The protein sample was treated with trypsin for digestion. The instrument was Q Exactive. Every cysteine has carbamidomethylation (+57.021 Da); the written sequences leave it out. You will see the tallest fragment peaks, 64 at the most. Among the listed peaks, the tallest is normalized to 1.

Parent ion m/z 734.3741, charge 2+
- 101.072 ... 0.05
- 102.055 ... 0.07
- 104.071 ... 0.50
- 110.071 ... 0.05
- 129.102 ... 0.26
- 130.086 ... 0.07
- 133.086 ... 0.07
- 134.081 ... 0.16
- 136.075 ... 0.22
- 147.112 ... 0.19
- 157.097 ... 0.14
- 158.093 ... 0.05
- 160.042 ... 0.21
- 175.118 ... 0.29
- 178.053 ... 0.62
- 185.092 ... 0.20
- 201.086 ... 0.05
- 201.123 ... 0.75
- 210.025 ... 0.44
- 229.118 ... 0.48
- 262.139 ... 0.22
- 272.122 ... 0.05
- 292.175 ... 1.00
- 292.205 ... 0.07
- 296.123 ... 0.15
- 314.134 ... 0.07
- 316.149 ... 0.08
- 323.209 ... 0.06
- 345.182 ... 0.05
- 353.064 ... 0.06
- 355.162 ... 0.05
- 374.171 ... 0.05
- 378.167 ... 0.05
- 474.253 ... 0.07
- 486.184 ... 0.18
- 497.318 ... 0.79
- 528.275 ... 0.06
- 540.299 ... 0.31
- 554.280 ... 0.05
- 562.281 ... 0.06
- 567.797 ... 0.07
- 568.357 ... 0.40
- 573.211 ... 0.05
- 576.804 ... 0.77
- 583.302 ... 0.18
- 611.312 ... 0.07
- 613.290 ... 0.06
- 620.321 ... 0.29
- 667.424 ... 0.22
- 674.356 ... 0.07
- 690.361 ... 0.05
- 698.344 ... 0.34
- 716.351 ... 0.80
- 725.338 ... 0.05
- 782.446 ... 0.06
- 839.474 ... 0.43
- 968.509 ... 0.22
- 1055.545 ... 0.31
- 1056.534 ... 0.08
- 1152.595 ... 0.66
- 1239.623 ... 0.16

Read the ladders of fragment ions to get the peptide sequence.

At charge 2+, a precursor m/z of 734.3741 gives a neutral mass of 1466.734 Da.

y ladder (C-terminus first), start = water + proton (19.018):
y1 175.118: +156.100 = R
y(n) 497.318: +322.200 = a stretch of undetermined residues
y(n) 568.357: +71.039 = A
y(n) 667.424: +99.067 = V
y(n) 782.446: +115.022 = D
y(n) 839.474: +57.028 = G
y(n) 968.509: +129.035 = E
y(n) 1055.545: +87.036 = S
y(n) 1152.595: +97.050 = P
y(n) 1239.623: +87.028 = S
What is left from the last y ion to MH+: 228.12 = tentatively D + L/I, or E + V, order unknown

b-ion series, N-terminus onward, starting at 1.007 (a proton):
b2 229.118: +228.111 = tentatively D + L/I, or E + V, or M + P, order unknown
b3 316.149: +87.031 = S

What the steps support is [228.111]SPSEGDVA[322.200]R; they leave the rest open.

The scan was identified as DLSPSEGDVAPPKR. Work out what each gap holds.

The gap of 228.111 is DL, calculated 228.111.
The gap of 322.200 is PPK, calculated 322.200.
Peptide mass: 1466.737 Da (calculated).

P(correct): 99%
What each peak is: 175.118 y1, 497.318 y4, 568.357 y5, 667.424 y6, 782.446 y7, 839.474 y8, 968.509 y9, 1055.545 y10, 528.275 y10(2+), 1152.595 y11, 576.804 y11(2+), 1239.623 y12, 620.321 y12(2+), 229.118 b2, 316.149 b3, 158.093 y1-NH3, 567.797 y11-H2O(2+), 611.312 y12-H2O(2+), 201.123 a2, 157.097 internal-SP-CO, 185.092 internal-SP, 272.122 internal-SPS, 296.123 internal-PSE-H2O, 314.134 internal-PSE, 323.209 internal-PPK, 486.184 internal-PSEGD, 102.055 immonium E